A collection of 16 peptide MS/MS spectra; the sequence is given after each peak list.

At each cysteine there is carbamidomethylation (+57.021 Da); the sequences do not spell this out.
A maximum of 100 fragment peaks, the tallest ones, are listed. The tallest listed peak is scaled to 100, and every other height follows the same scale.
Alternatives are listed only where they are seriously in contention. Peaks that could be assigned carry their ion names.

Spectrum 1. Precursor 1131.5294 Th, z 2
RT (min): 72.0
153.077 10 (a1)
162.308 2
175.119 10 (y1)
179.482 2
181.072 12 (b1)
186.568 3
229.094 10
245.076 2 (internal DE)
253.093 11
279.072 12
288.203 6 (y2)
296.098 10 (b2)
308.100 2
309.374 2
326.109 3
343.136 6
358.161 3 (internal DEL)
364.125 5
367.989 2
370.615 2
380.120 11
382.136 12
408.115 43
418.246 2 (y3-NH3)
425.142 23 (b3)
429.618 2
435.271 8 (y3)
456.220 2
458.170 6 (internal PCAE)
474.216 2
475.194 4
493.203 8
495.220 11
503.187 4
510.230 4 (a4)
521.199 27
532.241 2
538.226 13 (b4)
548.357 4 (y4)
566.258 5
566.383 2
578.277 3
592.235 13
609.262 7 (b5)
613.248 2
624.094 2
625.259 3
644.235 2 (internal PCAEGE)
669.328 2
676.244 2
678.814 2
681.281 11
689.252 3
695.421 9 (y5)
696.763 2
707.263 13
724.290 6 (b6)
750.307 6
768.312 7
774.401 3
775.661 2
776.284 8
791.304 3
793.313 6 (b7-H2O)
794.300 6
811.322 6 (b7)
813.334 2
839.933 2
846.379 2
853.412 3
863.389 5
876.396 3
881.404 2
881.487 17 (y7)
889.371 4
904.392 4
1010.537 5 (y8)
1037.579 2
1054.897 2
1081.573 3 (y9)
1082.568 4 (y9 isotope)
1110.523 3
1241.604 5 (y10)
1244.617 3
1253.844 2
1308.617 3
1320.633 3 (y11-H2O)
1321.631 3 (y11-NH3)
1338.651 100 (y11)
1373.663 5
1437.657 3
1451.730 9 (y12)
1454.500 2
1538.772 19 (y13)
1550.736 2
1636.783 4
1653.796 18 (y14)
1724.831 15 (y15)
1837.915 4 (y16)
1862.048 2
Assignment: (+43.01)-HDELADSLPCAEGEFIFLR (prob. 99%)
PTMs: carbamylation on the N-terminus | Protein: 5'-3' exoribonuclease 2 (XRN2, Q9H0D6) | Protein positions: 287-305 | Organism: Homo sapiens

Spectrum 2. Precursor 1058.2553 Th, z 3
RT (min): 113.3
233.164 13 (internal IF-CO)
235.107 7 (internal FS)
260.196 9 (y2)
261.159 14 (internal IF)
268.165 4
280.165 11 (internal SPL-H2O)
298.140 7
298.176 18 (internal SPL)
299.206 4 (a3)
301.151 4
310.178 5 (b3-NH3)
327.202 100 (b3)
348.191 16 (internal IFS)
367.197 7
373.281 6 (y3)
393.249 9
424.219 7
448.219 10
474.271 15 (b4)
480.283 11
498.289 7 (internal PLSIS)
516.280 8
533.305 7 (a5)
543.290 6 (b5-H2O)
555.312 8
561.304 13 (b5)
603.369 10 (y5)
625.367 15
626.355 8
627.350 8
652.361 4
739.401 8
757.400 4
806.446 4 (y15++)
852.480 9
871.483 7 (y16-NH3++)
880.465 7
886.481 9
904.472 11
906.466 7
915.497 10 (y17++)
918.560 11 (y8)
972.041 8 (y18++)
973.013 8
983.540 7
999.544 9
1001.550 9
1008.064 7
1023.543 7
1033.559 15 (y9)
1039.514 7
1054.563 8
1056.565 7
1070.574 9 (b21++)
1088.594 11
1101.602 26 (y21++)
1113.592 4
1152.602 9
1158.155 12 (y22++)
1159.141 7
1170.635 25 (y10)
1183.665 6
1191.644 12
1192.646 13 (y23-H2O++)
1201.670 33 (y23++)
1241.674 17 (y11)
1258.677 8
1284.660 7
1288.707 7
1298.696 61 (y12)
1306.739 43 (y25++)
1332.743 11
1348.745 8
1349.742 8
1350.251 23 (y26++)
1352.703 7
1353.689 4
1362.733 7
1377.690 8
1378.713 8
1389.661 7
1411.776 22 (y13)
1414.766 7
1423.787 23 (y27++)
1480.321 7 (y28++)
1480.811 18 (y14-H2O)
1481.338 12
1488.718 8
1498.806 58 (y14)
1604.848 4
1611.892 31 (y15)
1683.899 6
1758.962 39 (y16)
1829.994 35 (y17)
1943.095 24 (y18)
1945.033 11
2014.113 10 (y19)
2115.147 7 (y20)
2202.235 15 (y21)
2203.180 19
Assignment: NVIFSPLSISTALAFLSLGAHN(+0.98)TTLTEILK (prob. 99%)
PTMs: deamidation on N22 | Protein: Alpha-1-antichymotrypsin (SERPINA3, P01011) | Protein positions: 72-101 | Organism: Homo sapiens

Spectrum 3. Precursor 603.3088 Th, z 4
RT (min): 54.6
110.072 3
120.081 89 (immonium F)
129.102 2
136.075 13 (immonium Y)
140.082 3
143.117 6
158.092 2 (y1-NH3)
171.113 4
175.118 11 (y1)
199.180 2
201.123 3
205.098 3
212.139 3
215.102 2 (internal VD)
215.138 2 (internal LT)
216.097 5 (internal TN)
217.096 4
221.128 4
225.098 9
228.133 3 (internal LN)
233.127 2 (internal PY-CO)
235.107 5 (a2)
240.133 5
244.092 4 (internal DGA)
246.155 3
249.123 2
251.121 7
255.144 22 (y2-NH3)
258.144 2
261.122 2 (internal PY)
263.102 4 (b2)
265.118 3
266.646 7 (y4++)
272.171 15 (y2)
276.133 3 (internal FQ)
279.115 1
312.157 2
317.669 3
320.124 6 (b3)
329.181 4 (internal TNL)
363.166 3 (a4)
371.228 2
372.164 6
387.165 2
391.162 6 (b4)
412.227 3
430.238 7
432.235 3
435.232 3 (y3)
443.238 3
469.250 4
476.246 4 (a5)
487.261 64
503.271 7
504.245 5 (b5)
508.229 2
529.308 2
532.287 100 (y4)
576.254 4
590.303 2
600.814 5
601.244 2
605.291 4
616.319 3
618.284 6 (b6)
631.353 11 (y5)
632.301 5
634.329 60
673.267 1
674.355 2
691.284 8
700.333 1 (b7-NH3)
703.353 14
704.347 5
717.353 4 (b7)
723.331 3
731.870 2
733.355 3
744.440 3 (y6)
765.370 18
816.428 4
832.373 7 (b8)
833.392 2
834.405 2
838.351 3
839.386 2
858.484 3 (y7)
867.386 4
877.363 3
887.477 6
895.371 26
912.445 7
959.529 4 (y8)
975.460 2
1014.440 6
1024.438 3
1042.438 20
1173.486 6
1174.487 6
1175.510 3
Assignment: FDGALNVDLTEFQTNLVPYPR as its M+1 isotope (prob. 90%)
PTMs: none

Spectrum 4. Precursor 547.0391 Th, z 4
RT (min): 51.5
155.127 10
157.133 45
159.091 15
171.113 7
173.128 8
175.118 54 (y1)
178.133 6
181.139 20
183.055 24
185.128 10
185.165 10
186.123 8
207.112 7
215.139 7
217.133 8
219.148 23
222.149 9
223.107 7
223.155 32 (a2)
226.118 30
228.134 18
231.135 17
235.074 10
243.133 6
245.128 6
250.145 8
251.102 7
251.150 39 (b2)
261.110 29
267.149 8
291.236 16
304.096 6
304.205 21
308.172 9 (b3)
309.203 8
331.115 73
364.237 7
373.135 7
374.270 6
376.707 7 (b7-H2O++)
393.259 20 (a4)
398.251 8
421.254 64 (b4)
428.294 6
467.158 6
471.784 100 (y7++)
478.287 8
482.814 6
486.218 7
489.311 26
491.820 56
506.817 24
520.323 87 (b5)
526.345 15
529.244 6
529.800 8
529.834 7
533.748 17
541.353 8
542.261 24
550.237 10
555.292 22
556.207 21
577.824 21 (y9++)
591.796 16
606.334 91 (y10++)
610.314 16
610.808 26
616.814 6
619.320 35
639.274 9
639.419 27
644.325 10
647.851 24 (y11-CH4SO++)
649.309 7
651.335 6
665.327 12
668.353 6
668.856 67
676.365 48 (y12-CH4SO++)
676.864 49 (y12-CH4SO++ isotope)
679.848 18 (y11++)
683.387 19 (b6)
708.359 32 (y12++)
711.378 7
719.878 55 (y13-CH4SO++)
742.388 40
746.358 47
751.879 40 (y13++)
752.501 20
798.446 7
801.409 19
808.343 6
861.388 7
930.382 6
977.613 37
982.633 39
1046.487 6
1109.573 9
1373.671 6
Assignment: HIGLVYSGM(+15.99)GPDYRVLVHR (prob. 99%)
PTMs: oxidation on M9 | Protein: Proteasome subunit alpha type-2 (PSMA2, P25787) | Protein positions: 71-89 | Organism: Homo sapiens

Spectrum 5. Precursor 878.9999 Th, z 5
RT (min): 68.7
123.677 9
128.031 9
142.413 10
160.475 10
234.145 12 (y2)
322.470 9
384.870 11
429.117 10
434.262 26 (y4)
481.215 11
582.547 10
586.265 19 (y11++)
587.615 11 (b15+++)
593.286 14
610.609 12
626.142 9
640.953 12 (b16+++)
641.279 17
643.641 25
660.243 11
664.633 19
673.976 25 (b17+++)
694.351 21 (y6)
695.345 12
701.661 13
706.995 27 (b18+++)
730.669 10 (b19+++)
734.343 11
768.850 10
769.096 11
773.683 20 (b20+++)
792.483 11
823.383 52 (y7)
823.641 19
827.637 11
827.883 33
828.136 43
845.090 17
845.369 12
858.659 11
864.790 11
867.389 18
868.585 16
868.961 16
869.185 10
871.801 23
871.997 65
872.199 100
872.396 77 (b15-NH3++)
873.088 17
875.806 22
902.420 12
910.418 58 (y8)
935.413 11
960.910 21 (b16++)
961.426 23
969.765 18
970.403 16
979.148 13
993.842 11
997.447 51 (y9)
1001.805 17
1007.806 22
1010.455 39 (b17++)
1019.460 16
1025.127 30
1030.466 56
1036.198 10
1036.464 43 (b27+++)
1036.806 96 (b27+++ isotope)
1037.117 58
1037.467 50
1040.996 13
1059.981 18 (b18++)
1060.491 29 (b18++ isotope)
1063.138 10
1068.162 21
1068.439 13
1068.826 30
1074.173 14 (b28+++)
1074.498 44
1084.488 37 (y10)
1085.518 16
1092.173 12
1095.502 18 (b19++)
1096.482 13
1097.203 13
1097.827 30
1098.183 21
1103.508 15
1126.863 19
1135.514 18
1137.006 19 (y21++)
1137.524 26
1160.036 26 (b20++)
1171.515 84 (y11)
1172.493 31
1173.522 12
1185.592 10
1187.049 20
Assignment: QTDEIKDTRNESTQNCVVAEPEKMESSISSSSEEMSLSK (prob. 90%)
PTMs: only the fixed ones | Protein: Alpha-S1-casein (CSN1S1, P47710) | Protein positions: 60-98 | Organism: Homo sapiens

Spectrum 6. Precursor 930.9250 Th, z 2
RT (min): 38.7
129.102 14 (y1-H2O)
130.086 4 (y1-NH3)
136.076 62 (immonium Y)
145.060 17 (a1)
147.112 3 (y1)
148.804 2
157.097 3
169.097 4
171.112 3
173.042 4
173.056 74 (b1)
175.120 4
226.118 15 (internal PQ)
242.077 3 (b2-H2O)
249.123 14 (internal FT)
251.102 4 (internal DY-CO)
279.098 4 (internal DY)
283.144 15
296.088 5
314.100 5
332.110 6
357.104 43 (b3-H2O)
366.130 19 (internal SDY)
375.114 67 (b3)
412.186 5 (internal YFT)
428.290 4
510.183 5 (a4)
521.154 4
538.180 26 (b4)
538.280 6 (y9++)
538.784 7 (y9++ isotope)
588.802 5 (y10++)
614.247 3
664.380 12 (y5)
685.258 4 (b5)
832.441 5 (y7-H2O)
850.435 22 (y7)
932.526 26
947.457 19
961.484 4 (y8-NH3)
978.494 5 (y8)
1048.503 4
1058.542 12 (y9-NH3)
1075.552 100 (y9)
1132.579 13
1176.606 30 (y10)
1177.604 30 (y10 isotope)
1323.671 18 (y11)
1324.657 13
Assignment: (+43.01)-ESDYFTPQGEFRVDK (prob. 99%)
PTMs: carbamylation on the N-terminus | Protein: Dolichyl-diphosphooligosaccharide--protein glycosyltransferase subunit STT3B (STT3B, Q8TCJ2) | Protein positions: 692-706 | Organism: Homo sapiens

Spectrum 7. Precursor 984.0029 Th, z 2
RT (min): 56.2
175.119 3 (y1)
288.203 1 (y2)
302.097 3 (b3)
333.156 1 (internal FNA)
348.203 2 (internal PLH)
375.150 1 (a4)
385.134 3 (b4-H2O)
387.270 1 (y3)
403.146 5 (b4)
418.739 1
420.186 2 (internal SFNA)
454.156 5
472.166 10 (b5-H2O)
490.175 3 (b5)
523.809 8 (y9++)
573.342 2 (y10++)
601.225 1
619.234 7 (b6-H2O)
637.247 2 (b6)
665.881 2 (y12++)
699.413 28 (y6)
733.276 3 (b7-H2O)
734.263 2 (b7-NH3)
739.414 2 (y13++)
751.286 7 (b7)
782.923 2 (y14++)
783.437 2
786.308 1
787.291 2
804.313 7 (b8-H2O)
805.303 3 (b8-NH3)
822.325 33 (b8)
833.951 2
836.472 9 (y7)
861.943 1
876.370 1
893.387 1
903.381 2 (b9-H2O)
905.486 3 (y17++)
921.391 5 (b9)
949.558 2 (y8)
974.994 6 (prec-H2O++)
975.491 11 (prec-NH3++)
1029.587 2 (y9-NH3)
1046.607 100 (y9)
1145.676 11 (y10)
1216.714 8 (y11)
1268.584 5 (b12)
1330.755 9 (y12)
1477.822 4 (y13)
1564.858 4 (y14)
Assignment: (+42.01)-DSGTSFNAVPLHPNTVLR (prob. 99%)
PTMs: acetylation on the N-terminus | Protein: Zymogen granule membrane protein 16 (ZG16, O60844) | Protein positions: 123-140 | Organism: Homo sapiens

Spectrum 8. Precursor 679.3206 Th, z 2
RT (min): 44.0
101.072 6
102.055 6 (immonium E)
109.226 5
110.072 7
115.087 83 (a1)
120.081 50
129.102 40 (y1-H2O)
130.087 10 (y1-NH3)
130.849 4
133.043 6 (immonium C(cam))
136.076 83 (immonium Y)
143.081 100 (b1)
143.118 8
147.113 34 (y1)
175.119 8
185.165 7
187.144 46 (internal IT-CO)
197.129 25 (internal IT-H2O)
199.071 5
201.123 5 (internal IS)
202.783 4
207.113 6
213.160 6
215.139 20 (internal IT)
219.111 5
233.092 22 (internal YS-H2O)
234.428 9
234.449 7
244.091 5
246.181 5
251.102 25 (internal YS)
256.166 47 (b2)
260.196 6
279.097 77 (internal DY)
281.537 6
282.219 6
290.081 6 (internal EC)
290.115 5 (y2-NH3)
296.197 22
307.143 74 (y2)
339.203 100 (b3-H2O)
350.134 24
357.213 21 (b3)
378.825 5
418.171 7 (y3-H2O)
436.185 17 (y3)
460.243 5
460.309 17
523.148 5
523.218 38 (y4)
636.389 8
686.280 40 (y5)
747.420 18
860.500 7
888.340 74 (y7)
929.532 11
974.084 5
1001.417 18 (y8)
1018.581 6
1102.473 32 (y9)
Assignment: (+43.01)-VITISDYSECK (prob. 99%)
PTMs: carbamylation on the N-terminus | Protein: Myeloid cell nuclear differentiation antigen (MNDA, P41218) | Protein positions: 265-275 | Organism: Homo sapiens

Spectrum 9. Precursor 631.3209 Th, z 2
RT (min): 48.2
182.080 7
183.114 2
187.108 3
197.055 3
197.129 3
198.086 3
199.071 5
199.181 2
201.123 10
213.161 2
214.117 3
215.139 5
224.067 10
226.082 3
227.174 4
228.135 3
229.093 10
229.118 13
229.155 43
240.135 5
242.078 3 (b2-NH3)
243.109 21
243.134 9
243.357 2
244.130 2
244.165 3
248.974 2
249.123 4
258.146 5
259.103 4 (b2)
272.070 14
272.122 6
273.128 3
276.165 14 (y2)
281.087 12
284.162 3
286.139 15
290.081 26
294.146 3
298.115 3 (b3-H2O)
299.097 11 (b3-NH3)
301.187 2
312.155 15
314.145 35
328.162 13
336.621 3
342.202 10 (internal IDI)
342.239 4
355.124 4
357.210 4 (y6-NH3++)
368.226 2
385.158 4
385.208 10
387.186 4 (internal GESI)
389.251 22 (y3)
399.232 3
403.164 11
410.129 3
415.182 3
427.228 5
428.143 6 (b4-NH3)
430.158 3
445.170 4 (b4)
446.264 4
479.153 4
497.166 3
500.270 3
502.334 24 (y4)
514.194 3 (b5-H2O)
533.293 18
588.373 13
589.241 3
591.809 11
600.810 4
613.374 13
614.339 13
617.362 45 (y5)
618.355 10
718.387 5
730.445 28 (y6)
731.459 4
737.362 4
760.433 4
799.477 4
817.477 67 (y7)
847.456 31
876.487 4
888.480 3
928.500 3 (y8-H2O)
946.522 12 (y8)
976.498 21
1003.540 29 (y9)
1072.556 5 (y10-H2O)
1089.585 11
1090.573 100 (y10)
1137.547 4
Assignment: (+43.01)-QSGESIDIITR (prob. 99%)
PTMs: carbamylation on the N-terminus | Protein: DNA damage-binding protein 1 (DDB1, Q16531) | Protein positions: 93-103 | Organism: Homo sapiens

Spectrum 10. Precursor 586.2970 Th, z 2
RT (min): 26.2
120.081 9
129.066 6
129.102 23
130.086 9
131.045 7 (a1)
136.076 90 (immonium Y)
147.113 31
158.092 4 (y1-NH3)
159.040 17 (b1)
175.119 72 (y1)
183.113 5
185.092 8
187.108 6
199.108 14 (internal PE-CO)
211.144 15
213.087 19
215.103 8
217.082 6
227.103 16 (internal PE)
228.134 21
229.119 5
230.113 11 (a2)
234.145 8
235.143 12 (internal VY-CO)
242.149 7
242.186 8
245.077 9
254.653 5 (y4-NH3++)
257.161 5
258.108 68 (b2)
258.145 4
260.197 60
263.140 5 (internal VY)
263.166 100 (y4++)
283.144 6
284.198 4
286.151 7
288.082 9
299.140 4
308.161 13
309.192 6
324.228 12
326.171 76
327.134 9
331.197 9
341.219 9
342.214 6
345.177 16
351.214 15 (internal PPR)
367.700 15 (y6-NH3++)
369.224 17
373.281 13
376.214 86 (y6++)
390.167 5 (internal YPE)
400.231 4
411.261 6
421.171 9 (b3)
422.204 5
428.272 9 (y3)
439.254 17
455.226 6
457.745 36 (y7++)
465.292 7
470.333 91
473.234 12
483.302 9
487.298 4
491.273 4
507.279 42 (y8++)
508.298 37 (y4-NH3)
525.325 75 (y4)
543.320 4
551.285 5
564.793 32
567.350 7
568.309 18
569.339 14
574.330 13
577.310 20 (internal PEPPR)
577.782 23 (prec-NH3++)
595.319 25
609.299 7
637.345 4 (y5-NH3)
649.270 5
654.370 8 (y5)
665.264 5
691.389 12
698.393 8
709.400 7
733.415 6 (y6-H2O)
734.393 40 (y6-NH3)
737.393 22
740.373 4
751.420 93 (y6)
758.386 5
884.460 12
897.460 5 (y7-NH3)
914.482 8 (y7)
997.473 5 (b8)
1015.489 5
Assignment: (+43.01)-DVYPEPPRR (prob. 99%)
PTMs: carbamylation on the N-terminus | Protein: NADH dehydrogenase [ubiquinone] 1 beta subcomplex subunit 10 (NDUFB10, O96000) | Protein positions: 8-16 | Organism: Homo sapiens

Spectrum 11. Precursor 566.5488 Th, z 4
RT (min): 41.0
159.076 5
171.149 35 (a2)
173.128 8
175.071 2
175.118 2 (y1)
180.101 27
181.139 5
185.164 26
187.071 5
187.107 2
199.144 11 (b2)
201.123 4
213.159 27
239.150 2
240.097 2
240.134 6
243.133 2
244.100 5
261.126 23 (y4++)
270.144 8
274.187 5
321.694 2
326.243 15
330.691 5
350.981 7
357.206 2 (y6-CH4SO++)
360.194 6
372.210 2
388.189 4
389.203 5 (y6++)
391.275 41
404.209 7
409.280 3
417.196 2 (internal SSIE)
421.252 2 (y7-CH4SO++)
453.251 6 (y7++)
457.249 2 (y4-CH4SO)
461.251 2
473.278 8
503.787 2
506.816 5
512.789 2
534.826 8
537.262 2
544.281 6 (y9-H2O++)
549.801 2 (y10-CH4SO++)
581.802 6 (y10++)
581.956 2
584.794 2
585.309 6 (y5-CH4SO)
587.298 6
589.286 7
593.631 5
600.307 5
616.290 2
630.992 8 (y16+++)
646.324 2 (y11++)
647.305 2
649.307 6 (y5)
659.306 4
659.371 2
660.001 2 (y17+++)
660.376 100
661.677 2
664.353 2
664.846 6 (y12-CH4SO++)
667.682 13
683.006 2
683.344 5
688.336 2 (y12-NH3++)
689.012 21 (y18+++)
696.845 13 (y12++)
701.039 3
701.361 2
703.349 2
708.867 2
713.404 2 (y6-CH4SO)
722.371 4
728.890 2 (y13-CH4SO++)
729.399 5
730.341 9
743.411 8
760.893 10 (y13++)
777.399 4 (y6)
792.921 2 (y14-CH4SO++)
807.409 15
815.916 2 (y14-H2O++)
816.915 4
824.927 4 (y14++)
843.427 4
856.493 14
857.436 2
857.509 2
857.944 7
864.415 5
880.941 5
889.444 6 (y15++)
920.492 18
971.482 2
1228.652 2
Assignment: VVSSIEQKTEGAEKKQQM(+15.99)AR (prob. 99%)
PTMs: oxidation on M18 | Protein: 14-3-3 protein zeta/delta (YWHAZ, P63104) | Protein positions: 61-80 | Organism: Homo sapiens

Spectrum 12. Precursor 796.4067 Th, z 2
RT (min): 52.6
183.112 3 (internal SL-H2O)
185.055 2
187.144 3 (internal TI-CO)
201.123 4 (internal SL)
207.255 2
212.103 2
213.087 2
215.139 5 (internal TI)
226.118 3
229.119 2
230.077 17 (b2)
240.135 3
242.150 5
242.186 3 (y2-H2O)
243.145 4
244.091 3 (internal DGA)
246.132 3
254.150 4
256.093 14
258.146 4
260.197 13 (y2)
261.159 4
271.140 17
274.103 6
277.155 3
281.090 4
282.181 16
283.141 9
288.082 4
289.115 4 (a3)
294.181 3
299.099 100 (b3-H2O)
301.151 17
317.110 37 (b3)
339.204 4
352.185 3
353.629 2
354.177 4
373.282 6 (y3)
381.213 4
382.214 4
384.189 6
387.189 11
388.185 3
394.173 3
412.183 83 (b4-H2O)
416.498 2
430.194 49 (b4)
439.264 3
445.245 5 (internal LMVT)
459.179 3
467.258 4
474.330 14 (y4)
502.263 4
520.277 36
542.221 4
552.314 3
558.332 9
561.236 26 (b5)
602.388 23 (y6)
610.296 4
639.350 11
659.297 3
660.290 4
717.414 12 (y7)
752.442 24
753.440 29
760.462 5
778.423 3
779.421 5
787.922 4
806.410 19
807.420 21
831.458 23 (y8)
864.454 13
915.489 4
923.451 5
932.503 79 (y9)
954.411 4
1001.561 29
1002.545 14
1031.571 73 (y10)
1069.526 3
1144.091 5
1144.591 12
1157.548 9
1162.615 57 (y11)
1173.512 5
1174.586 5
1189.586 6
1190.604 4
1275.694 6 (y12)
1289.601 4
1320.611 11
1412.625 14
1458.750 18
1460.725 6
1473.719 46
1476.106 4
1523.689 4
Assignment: (+43.01)-DASLMVTNDGATILK (prob. 99%)
PTMs: carbamylation on the N-terminus | Protein: T-complex protein 1 subunit beta (CCT2, P78371) | Protein positions: 58-72 | Organism: Homo sapiens

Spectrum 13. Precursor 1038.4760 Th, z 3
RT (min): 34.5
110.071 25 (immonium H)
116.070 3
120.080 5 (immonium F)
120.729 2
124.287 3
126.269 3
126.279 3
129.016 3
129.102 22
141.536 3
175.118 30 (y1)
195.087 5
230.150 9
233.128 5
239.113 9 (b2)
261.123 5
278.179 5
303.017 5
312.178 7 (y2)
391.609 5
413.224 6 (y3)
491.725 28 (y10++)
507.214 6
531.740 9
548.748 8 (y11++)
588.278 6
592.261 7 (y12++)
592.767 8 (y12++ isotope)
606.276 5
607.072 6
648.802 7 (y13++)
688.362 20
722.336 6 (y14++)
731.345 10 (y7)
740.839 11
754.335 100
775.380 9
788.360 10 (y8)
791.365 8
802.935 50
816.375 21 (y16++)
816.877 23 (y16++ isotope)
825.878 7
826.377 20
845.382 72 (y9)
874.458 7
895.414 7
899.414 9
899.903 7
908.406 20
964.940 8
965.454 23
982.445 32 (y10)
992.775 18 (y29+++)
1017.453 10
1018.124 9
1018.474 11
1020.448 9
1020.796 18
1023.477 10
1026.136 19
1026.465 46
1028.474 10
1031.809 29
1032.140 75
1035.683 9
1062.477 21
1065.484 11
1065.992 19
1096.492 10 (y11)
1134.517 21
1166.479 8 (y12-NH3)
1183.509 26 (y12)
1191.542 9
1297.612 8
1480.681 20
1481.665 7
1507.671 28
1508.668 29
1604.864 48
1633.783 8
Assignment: HTM(+15.99)HVGRGGDVFGDTSFLSNHGGSSGSTHR (prob. 90%)
PTMs: oxidation on M3 | Protein: Cdc42 effector protein 1 (CDC42EP1, Q00587) | Protein positions: 47-76 | Organism: Homo sapiens

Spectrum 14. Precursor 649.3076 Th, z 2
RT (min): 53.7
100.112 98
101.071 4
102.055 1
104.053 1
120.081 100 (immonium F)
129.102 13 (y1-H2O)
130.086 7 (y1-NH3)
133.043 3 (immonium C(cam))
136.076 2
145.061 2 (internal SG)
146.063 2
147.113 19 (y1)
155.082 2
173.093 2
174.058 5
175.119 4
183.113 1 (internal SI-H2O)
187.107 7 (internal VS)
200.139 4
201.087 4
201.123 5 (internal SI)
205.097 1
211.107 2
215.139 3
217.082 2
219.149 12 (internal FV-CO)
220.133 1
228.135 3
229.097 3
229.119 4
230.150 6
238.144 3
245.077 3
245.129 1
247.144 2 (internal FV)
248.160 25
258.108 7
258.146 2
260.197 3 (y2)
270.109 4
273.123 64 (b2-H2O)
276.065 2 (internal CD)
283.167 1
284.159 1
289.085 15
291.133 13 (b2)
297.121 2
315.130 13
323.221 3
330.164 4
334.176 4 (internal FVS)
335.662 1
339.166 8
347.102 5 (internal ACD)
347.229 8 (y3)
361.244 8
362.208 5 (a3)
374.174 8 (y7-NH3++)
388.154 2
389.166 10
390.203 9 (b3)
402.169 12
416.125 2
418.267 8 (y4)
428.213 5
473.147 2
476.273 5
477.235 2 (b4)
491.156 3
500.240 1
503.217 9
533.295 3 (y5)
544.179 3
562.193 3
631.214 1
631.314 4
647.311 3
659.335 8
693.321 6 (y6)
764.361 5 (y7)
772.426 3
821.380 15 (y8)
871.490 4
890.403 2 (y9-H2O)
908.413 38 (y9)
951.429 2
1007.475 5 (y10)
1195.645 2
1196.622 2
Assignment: (+42.01)-TFVSGACDASIK (prob. 99%)
PTMs: acetylation on the N-terminus | Protein: Guanine nucleotide-binding protein G(I)/G(S)/G(T) subunit beta-2 (GNB2, P62879) | Protein positions: 198-209 | Organism: Homo sapiens

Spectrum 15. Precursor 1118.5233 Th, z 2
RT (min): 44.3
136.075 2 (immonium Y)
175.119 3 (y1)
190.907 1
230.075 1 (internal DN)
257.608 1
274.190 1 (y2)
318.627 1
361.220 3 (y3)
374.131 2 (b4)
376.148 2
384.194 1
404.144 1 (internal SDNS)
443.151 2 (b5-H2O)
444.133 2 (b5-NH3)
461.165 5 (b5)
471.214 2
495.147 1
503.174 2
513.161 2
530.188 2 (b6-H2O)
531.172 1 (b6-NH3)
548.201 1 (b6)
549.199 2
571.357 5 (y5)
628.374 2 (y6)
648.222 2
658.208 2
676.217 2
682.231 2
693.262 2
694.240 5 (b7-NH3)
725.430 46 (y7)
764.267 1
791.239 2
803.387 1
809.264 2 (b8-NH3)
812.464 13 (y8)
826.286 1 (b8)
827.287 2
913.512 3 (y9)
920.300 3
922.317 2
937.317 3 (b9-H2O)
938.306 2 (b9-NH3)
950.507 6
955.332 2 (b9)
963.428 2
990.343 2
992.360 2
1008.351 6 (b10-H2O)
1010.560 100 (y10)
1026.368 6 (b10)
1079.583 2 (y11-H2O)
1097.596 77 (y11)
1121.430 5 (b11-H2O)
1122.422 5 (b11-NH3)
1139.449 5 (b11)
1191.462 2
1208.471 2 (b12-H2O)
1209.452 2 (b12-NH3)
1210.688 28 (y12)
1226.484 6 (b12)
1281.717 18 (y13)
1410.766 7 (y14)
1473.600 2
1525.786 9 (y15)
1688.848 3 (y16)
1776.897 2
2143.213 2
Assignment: GSDNSSYDEALSPTSPGPLSVR (prob. 99%)
PTMs: none | Protein: Polyhomeotic-like protein 1 (PHC1, P78364) | Protein positions: 884-905 | Organism: Homo sapiens

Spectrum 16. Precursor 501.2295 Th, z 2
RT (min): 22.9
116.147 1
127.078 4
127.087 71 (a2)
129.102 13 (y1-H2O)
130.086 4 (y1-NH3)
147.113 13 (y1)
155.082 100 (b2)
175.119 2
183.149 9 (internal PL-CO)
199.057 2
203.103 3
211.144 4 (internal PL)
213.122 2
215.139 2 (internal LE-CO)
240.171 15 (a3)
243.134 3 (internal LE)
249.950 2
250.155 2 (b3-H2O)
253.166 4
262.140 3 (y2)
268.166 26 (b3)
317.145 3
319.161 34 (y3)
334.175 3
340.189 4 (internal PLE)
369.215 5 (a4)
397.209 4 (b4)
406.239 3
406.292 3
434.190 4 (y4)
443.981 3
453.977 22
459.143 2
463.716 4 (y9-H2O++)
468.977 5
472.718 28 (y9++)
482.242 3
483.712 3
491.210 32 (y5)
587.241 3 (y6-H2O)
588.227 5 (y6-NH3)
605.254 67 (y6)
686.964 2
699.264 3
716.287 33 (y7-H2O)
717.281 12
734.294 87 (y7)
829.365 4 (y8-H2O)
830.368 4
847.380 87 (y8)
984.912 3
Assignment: GPLENGDGDK (prob. 99%)
PTMs: none | Protein: Polycomb group RING finger protein 2 (PCGF2, P35227) | Protein positions: 149-158 | Organism: Homo sapiens

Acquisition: The origin of the sample is Homo sapiens. Protein digestion was performed with trypsin. Fragmented using HCD.